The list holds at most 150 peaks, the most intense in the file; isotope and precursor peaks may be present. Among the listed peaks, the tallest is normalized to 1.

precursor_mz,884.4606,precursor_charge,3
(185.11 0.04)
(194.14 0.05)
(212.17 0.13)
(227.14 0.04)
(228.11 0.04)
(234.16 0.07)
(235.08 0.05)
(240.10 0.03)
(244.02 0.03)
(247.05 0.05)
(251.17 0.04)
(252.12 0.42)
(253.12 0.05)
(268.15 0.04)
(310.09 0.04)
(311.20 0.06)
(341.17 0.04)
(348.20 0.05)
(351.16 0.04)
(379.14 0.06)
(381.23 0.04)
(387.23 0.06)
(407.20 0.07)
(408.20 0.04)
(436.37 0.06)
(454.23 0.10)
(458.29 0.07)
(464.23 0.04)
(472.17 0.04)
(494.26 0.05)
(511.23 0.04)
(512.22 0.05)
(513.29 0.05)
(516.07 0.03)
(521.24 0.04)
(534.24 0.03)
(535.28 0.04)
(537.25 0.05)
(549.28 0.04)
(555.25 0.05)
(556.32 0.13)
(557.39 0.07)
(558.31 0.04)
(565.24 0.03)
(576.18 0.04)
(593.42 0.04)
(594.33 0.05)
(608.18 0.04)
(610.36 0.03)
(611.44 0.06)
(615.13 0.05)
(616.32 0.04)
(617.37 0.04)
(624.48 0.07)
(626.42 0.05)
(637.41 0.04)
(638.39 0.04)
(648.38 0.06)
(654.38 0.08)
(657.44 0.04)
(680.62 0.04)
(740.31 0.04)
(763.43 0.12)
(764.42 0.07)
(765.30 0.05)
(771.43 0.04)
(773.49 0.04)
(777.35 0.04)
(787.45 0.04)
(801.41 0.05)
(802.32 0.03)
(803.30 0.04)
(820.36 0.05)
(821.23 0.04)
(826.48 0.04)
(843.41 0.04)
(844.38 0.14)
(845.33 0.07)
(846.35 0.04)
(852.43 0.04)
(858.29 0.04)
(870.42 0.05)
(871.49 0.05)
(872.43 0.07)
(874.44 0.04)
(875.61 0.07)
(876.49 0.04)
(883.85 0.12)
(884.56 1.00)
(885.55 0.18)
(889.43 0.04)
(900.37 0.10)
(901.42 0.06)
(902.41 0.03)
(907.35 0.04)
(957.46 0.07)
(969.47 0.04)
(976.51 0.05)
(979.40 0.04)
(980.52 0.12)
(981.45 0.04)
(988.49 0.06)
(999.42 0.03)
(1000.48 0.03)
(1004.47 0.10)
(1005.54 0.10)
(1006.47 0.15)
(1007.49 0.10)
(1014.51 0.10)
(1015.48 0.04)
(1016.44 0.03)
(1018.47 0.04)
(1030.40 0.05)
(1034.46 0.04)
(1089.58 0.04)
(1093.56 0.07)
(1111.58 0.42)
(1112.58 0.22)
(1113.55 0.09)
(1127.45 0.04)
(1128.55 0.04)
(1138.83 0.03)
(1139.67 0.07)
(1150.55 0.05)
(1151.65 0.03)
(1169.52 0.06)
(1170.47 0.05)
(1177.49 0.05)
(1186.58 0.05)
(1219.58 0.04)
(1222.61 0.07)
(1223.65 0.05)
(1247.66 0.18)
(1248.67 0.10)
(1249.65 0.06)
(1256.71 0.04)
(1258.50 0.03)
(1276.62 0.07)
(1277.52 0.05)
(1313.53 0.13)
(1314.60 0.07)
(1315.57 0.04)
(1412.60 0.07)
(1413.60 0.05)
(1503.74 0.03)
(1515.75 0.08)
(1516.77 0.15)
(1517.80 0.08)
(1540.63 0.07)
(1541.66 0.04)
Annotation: y2 212.17, y3 311.20, y4 458.29, y7 787.45, y8 844.38, y9 957.46, y10 1014.51, y11 1111.58, y11²⁺ 556.32, y25²⁺ 1258.50, b5 511.23, b8 820.36, b9 907.35, b9²⁺ 454.23, b10 1006.47, b11 1169.52, b13 1313.53, b13²⁺ 657.44, b14 1412.60, b15 1540.63, y2-H2O 194.14, y11-H2O 1093.56, y12-NH3 1222.61, b8-NH3 803.30, b9-H2O 889.43, b10-H2O 988.49, y8 isotope 845.33, b10 isotope 1007.49, y10 isotope 1015.48, y11 isotope 1112.58, b11 isotope 1170.47, y12-NH3 isotope 1223.65, b13 isotope 1314.60, b14 isotope 1413.60, b15 isotope 1541.66
Call: K[Label:13C(6)15N(2)]YGGPPPDSVYSGVQPGIGTEVFVGK[Label:13C(6)15N(2)], probability 0.99
PTMs: a heavy SILAC label on K1 and a heavy SILAC label on K26; Calculated monoisotopic mass: 2650.3614 Da; Matched intensity: 28%; Bonds covered: 16 of 25; Source protein: Heterogeneous nuclear ribonucleoprotein R (HNRNPR, O43390); Location: 146-171; Taxon: Homo sapiens; Precursor neutral mass: 2650.360 Da

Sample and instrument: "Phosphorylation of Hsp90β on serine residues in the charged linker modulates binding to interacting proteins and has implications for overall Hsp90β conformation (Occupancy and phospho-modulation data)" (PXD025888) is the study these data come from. The material is from Homo sapiens. Instrument: Orbitrap Fusion. Fragments were measured at unit resolution, so match them within 0.5 m/z.